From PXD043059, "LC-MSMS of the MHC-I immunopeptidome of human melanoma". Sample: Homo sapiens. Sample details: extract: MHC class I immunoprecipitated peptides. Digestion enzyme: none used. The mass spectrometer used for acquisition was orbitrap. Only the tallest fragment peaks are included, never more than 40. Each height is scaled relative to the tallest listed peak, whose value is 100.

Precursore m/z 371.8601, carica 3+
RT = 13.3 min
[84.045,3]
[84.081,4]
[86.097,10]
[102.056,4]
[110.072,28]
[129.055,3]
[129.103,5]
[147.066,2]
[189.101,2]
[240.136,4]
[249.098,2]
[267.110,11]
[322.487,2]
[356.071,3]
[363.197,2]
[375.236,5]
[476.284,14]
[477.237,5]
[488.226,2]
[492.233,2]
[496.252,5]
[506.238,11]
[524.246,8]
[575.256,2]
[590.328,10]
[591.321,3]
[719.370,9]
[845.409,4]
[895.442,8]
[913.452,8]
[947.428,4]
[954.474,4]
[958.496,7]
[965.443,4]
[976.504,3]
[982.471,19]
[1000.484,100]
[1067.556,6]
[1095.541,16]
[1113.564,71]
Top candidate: HEKENTRSI, firm
PTMs: none
Formula: C45H76N16O17
Precursor error: +0.9 ppm
Explained intensity: 58%
Bond coverage: 8 of 8
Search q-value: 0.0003
Taxon: Homo sapiens
Order not shown by the fragments: none
Ion assignments: imm E-H2O 84.045; imm K-NH3 84.081; imm L/I 86.097; imm E 102.056; imm H 110.072; b3-H2O++ 189.101; b2-H2O+ 249.098; b2+ 267.110; y3+ 375.236; y4+ 476.284; a4+ 496.252; b4-H2O+ 506.238; b4+ 524.246; y5+ 590.328; y6+ 719.370; b7+ 895.442; a8+ 954.474; y8-H2O+ 958.496; b8-NH3+ 965.443; y8+ 976.504; b8+ 982.471; p+ 1113.564